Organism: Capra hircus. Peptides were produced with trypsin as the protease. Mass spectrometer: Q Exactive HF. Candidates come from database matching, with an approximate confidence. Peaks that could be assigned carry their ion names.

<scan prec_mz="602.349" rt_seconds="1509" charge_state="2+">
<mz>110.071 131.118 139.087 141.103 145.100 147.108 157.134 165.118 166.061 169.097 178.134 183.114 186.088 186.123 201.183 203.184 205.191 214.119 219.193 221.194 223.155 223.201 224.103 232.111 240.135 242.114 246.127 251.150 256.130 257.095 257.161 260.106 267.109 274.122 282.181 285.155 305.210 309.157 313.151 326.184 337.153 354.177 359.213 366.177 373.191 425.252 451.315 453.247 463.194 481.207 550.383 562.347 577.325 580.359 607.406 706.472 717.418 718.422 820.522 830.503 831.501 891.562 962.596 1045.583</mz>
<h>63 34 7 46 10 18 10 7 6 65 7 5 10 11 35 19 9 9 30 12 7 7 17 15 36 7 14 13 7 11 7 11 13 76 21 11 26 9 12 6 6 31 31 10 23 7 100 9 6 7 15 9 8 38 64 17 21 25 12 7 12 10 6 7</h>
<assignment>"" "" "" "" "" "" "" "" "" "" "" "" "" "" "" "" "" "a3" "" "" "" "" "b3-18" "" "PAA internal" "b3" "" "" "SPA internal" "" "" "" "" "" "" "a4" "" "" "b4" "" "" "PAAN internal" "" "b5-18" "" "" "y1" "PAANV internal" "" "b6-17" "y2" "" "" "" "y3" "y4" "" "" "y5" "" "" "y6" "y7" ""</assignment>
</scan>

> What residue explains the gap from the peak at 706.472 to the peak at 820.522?
The spacing comes out at 114.050. That corresponds to asparagine (N), residue mass 114.043.

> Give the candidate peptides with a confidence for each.
GSPAANVGVK[iTRAQ8plex] (confident)

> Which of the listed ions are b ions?
b3 and b4.

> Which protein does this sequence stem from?
Transthyretin (TTR, O46375, Bos taurus), residues 42 to 51 (other genes whose proteins hold it: 1).

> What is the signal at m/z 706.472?
Peak at m/z 706.472, assigned y4: the last 4 residues (VGVK), charge 1+.